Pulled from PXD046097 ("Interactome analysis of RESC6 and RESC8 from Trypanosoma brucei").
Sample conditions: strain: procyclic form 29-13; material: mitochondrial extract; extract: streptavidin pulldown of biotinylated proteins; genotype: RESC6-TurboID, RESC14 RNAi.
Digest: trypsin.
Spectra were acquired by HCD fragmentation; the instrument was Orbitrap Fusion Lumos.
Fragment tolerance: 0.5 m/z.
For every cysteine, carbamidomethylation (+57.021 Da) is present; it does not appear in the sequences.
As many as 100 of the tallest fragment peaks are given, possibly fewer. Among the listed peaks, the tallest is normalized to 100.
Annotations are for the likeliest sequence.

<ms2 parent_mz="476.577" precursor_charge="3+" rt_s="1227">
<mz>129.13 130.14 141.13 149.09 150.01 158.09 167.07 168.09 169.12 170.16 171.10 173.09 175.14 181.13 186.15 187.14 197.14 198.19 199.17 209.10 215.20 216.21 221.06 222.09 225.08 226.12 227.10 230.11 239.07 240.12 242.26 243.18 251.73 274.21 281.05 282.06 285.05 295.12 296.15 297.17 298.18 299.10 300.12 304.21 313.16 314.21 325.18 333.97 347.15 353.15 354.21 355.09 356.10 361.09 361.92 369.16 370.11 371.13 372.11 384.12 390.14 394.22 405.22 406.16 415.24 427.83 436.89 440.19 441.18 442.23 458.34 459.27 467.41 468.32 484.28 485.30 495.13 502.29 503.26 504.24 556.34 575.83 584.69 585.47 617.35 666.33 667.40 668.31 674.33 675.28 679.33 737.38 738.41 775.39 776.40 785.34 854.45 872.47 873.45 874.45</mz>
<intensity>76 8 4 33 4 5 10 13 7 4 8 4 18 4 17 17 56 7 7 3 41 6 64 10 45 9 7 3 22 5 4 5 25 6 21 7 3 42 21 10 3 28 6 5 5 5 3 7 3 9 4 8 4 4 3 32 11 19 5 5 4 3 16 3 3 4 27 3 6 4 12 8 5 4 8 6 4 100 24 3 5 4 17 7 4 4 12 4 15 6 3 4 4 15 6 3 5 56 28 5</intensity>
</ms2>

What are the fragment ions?
175.14 (y1+); 215.20 (a2+); 225.08 (b2-H2O+); 243.18 (b2+); 251.73 (y4++); 304.21 (y2+); 353.15 (b3-H2O+); 371.13 (b3+); 372.11 (b3+ M+1); 405.22 (y3+); 436.89 (y8++); 484.28 (y4-H2O+); 502.29 (y4+); 503.26 (y4+ M+1); 556.34 (b5+); 617.35 (y5+); 674.33 (y6+); 675.28 (y6+ M+1); 775.39 (y7+); 776.40 (y7+ M+1); 872.47 (y8+); 873.45 (y8+ M+1)

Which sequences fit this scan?
EIQGKPTGDPTER
Confidence: secure
Other possibilities: none found

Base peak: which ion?
For m/z 502.29, the assignment is y4+: the last 4 residues (PTER), charge 1+.

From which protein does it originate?
NADH dehydrogenase [ubiquinone] 1 alpha subcomplex assembly factor 3 (Tb11.01.1500, Q383V4), residues 489 to 501.

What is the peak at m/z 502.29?
Ion y4+ is the peak at m/z 502.29: the last 4 residues (PTER), charge 1+.

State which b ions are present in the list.
b2, b3 and b5.